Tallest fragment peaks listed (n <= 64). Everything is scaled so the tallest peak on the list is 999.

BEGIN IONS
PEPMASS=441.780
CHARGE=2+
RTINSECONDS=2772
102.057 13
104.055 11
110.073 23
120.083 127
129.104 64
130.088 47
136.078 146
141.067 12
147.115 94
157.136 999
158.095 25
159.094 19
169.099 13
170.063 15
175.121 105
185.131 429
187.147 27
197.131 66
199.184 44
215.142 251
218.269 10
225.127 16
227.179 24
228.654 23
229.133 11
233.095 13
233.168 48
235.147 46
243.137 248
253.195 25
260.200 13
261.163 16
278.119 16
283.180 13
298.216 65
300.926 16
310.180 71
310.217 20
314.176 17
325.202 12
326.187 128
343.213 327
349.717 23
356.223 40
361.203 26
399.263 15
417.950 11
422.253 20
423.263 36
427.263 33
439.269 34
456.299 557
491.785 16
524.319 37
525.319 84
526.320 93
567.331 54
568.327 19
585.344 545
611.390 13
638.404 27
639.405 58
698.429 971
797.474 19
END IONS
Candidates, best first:
1. AILELPAR | 0.99
Mods: none
Molecular formula: C40H71N11O11
Theoretical neutral mass: 881.5335 Da
Matched intensity: 78%
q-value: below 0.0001
Order not fixed by the main ion series: A1-I2, P6-A7
Fragment assignments: [(102.06, "imm E"), (157.14, "a_2"), (158.10, "y_1-NH3"), (169.10, "int. PA"), (175.12, "y_1"), (185.13, "b_2"), (199.18, "int. IL-CO"), (215.14, "int. LE-CO"), (225.13, "int. LE-H2O"), (227.18, "int. IL"), (228.65, "y_4^2"), (229.13, "y_2-NH3"), (243.14, "int. LE"), (298.22, "b_3"), (325.20, "y_3-H2O"), (326.19, "y_3-NH3"), (343.21, "y_3"), (349.72, "y_6^2"), (356.22, "int. ILE"), (399.26, "a_4"), (427.26, "b_4"), (439.27, "y_4-NH3"), (456.30, "y_4"), (567.33, "y_5-H2O"), (585.34, "y_5"), (698.43, "y_6")]

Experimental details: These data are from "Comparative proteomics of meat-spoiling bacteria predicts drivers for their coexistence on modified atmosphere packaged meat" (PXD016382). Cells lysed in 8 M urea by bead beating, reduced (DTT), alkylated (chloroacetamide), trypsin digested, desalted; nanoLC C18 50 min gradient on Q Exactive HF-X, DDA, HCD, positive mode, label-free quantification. The sample: material: bacterial cells; medium: meat simulation medium; time: exponential growth phase. Enzyme: trypsin. Instrument and fragmentation method: Q Exactive HF-X, HCD.